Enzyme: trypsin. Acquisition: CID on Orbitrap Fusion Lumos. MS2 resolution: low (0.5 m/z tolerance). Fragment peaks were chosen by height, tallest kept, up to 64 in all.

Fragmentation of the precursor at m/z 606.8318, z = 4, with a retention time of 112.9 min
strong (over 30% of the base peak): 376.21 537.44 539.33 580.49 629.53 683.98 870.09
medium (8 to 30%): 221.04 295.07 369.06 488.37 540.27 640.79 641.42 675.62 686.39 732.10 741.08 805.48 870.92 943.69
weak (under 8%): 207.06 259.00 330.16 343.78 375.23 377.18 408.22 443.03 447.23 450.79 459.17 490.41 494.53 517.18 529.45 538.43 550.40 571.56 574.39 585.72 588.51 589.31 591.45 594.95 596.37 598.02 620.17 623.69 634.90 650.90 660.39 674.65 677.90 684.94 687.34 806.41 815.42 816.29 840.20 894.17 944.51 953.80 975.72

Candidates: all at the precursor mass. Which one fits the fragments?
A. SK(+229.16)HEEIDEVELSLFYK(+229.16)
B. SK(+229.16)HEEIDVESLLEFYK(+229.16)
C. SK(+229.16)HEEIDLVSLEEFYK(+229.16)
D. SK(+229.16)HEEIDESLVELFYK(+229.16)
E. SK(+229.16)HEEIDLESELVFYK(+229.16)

Final answer: C, SK(+229.16)HEEIDLVSLEEFYK(+229.16).

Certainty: 99%
Fragment assignments: y1+ at 376.21, y2+ at 539.33, y3+ at 686.39, y4+ at 815.42, b8++ at 591.45, b9++ at 640.79, b11++ at 741.08, b12++ at 805.48, b12+++ at 537.44, b13++ at 870.09, b13+++ at 580.49, b14++ at 943.69, b14+++ at 629.53, b15+++ at 683.98, b10-H2O++ at 675.62, b11-H2O++ at 732.10, y1+ M+1 at 377.18, y2+ M+1 at 540.27, y3+ M+1 at 687.34, y4+ M+1 at 816.29